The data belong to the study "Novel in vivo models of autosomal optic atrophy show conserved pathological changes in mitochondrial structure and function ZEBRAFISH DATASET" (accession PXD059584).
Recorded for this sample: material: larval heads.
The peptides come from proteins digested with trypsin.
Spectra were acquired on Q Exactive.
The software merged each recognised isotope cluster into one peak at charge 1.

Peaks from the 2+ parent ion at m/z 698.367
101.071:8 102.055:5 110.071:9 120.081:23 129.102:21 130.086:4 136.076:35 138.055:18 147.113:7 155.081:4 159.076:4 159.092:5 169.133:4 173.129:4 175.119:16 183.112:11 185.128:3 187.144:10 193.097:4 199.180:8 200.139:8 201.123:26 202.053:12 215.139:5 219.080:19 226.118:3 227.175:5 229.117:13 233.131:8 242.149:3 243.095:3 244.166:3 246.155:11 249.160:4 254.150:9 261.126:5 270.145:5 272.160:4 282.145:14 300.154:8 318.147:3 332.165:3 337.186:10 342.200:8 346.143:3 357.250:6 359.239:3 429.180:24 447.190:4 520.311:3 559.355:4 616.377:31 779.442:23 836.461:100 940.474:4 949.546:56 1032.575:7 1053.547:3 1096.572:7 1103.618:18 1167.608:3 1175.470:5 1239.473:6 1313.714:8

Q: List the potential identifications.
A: EVAM[Oxidation]LGYGSLIAR (secure, 99%)

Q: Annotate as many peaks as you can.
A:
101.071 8 none
102.055 5 a1
110.071 9 none
120.081 23 none
129.102 21 none
130.086 4 none
136.076 35 imm. Y
138.055 18 none
147.113 7 none
155.081 4 none
159.076 4 none
159.092 5 none
169.133 4 none
173.129 4 none
175.119 16 y1
183.112 11 none
185.128 3 internal-IA
187.144 10 none
193.097 4 none
199.180 8 internal-LI-CO
200.139 8 none
201.123 26 a2
202.053 12 none
215.139 5 none
219.080 19 internal-AM[Oxidation]
226.118 3 none
227.175 5 internal-LI
229.117 13 b2
233.131 8 internal-M[Oxidation]L-CO
242.149 3 none
243.095 3 none
244.166 3 none
246.155 11 y2
249.160 4 none
254.150 9 none
261.126 5 internal-M[Oxidation]L
270.145 5 none
272.160 4 a3
282.145 14 b3-H2O
300.154 8 b3
318.147 3 internal-VAM[Oxidation]
332.165 3 internal-AM[Oxidation]L
337.186 10 none
342.200 8 none
346.143 3 none
357.250 6 none
359.239 3 y3
429.180 24 b4-H2O
447.190 4 b4
520.311 3 none
559.355 4 y5
616.377 31 y6
779.442 23 y7
836.461 100 y8
940.474 4 none
949.546 56 y9
1032.575 7 y10-CH4SO
1053.547 3 none
1096.572 7 y10
1103.618 18 y11-CH4SO
1167.608 3 y11
1175.470 5 none
1239.473 6 none
1313.714 8 none

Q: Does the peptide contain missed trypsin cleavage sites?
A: No.

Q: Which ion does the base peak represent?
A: For m/z 836.461, the assignment is y8: the last 8 residues (GYGSLIAR), charge 1+.

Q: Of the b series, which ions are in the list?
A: b2, b3 and b4.

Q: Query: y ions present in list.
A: y1, y2, y3, y5, y6, y7, y8, y9, y10 and y11.